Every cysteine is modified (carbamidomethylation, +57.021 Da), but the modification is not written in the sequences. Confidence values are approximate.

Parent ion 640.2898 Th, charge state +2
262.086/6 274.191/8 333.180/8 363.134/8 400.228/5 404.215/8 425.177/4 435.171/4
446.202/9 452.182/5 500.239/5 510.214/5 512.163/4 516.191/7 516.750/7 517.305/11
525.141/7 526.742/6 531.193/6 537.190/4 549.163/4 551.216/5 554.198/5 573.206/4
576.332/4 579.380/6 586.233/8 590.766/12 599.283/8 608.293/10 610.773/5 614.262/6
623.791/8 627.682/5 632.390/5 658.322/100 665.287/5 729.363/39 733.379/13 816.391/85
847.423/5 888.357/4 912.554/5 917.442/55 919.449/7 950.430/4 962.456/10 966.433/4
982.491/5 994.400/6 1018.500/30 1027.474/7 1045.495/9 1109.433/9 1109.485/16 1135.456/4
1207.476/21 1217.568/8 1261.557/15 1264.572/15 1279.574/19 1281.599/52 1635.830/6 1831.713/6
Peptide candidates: {"M[Oxidation]NTTSAPGDDVR": "very high"}
Modified residues: oxidation on M1
Elemental formula: C49H82N16O22S
Monoisotopic mass: 1278.5510 Da
Error: +10.9 ppm
Intensity explained: 46%
Source protein: Dedicator of cytokinesis protein 2 (Dock2, Q8C3J5)
Taxon: Mus musculus
Observed mass: 1278.565 Da
Residues the ladder does not order: M1-N2, P7-D10, V11-R12
Identified fragments:
274.191,y2
658.322,y6
729.363,y7
816.391,y8
917.442,y9
1018.500,y10
262.086,b2
363.134,b3
551.216,b5
608.293,parent-CH4SO^2
1279.574,parent

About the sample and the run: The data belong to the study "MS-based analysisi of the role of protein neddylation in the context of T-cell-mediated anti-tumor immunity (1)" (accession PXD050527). Species of origin: Mus musculus. Proteins resolved by SDS-PAGE (4-12% Bis-Tris), SYPRO Ruby stained; each lane reduced, alkylated and in-gel trypsin digested; peptides analysed by LC-MS/MS on a timsTOF Pro. Conditions of this sample: extract: SDS-PAGE lane, in-gel tryptic digest. enzyme=trypsin. Spectra were acquired on timsTOF Pro.